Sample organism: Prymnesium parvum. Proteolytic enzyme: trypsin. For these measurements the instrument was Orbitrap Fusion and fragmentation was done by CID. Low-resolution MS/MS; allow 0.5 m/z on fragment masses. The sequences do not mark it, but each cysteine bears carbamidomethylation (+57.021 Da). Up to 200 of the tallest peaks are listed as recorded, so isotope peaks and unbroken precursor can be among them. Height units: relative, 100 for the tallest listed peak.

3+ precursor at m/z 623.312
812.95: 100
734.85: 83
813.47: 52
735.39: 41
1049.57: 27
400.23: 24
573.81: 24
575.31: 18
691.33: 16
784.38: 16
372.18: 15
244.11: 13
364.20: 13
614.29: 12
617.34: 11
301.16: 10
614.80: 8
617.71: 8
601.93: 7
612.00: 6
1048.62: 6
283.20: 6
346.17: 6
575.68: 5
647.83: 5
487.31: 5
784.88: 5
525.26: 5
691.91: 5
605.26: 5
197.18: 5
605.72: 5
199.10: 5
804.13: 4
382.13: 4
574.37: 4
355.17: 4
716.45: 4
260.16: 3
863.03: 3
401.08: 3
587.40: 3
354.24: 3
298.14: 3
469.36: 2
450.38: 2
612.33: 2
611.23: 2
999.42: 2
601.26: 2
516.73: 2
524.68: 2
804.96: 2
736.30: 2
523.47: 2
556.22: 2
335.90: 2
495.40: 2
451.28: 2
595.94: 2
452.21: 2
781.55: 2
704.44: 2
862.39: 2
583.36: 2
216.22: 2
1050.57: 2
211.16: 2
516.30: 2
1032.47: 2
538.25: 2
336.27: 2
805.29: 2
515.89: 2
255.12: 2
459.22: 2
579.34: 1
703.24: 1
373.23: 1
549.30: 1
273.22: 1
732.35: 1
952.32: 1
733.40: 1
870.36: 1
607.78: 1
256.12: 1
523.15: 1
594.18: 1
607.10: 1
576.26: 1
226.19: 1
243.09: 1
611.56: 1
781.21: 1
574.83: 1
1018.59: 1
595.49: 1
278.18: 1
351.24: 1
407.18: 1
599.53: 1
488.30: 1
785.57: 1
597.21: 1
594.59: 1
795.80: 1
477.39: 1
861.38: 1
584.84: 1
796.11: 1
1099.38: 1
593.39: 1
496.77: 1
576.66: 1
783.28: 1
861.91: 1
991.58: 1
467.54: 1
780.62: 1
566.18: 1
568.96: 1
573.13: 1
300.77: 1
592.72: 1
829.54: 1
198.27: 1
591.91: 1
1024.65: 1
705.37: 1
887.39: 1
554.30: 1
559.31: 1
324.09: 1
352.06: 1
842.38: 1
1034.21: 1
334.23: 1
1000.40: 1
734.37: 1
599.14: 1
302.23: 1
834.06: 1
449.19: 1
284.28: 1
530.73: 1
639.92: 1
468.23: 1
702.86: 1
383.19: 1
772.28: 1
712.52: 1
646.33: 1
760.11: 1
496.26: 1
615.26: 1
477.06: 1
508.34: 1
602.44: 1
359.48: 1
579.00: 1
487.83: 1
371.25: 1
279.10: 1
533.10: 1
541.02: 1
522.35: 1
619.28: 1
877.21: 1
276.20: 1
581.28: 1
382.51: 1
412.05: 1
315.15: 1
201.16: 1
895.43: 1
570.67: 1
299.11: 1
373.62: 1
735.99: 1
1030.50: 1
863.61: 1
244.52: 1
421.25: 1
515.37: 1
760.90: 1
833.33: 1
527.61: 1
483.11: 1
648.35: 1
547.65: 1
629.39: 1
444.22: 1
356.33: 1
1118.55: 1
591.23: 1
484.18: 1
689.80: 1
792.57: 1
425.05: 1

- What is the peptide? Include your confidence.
  SGVGVSSM[Oxidation]GVM[Oxidation]KPELVMK
Match confidence: 0.85

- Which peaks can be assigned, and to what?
  244.11  b3
260.16  y2-H2O
283.20  b4-H2O
301.16  b4
364.20  y9^3
372.18  a5
382.13  b5-H2O
400.23  b5
401.08  b5 iso1
487.31  b6
575.31  y16^3
601.26  y5-H2O
617.34  prec-H2O^3
647.83  y11^2
691.33  y12^2
716.45  y6
734.85  y13^2
784.38  y14^2
812.95  y15^2

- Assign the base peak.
  The m/z 812.95 peak is y15^2, meaning the last 15 residues (GVSSMGVMKPELVMK), charge 2+.

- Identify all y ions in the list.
  y6, y9, y11, y12, y13, y14, y15 and y16.

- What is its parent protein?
  V-type proton ATPase proteolipid subunit (AB1Y20_009433, A0AB34K3X4), residues 36 to 53.